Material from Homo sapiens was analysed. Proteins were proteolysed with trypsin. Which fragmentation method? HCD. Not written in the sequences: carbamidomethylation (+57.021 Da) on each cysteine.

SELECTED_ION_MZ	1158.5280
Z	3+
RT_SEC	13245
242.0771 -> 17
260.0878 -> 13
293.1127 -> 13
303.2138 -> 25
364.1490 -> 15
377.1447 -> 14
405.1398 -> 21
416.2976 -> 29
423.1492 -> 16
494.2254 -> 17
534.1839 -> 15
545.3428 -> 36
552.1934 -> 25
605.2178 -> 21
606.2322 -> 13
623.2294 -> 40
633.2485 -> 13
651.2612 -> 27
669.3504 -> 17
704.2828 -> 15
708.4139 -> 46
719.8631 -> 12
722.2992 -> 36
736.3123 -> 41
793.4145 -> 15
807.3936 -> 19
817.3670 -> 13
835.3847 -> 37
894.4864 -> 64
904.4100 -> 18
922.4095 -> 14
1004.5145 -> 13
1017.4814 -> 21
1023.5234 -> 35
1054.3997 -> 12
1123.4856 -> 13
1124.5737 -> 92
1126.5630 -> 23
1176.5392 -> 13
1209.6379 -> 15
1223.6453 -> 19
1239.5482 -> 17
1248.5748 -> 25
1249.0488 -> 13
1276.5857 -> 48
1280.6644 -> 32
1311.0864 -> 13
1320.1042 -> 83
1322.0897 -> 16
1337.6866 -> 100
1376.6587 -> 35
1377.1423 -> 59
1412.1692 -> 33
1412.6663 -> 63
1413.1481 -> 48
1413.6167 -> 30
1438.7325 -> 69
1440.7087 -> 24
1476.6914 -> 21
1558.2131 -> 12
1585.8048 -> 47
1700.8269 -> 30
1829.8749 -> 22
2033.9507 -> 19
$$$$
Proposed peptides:
1) VN(deam)GSYEALSGGSTSEGFEDFTGGVTEWYELRK [99%]
PTMs: deamidation on N2
Formula: C153H221N37O56
Matched intensity: 73%
Backbone bonds with an ion: 22 of 31
Protein: Calpain-1 catalytic subunit (CAPN1, P07384)
Position in protein: 198-229
Species: Homo sapiens
Measured neutral mass: 3472.562 Da
Labelled peaks: int. N(deam)GS-H2O at 242.0771, int. N(deam)GS at 260.0878, int. YE at 293.1127, y2 at 303.2138, int. YEA at 364.1490, y3 at 416.2976, int. N(deam)GSY at 423.1492, y4 at 545.3428, b6-H2O at 633.2485, b6 at 651.2612, y11++ at 669.3504, b7-H2O at 704.2828, y5 at 708.4139, y12++ at 719.8631, b7 at 722.2992, y13++ at 793.4145, a8 at 807.3936, b8-H2O at 817.3670, b8 at 835.3847, y6 at 894.4864, b9-H2O at 904.4100, b9 at 922.4095, y17++ at 1017.4814, y7 at 1023.5234, b12 at 1123.4856, y8 at 1124.5737, y9 at 1223.6453, y22-NH3++ at 1239.5482, y23++ at 1276.5857, y10 at 1280.6644, y24-H2O++ at 1311.0864, y24++ at 1320.1042, y11 at 1337.6866, y25++ at 1376.6587, y26++ at 1412.1692, y26++ isotope at 1412.6663, y12 at 1438.7325, y27++ at 1476.6914, y28++ at 1558.2131, y13 at 1585.8048, y14 at 1700.8269, y15 at 1829.8749, y17 at 2033.9507